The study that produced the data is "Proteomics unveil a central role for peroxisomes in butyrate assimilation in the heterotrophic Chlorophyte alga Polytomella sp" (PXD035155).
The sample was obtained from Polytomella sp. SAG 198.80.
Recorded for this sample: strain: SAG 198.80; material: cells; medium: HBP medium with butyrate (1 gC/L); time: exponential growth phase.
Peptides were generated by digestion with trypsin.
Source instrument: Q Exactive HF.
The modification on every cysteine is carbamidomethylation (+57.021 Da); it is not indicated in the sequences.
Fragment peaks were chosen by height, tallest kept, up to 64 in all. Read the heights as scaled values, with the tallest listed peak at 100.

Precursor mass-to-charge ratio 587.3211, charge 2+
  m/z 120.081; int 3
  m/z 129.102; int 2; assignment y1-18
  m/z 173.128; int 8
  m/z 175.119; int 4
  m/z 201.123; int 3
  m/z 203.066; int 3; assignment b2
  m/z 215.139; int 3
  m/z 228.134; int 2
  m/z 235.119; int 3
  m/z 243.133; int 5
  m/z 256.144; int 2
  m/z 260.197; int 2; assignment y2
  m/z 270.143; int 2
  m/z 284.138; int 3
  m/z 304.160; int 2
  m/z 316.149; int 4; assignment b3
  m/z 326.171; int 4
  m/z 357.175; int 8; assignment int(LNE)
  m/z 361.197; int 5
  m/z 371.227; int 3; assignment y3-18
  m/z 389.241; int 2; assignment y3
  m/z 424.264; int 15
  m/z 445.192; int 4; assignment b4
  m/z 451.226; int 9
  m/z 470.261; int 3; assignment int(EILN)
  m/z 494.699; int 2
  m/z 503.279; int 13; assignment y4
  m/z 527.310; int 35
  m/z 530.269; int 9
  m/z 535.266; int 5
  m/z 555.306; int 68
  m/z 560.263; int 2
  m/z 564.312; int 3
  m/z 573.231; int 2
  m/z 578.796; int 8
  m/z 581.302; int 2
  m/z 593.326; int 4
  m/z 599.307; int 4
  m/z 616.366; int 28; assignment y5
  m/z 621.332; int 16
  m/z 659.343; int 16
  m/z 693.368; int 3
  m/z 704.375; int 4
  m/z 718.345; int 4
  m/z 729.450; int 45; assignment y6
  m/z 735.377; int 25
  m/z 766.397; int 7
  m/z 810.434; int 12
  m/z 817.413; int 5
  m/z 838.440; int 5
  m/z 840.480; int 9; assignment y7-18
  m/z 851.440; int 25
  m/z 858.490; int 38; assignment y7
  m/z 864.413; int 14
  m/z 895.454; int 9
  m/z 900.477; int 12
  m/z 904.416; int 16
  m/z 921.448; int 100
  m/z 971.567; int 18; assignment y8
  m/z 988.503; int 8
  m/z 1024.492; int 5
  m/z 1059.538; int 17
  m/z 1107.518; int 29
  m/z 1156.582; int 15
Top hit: SDLEILNELK
Posterior probability: 99%
Mods: none
Formula: C51H88N12O19
Theoretical neutral mass: 1172.6289 Da
Mass error: -1.0 ppm
Bonds covered: 7 of 9
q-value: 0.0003
Source protein: 26S proteasome regulatory subunit RPN2 C-terminal domain-containing protein (PPAR00522_LOCUS12300, A0A7S0UZK3)
Order taken from the database: S1-D2, L9-K10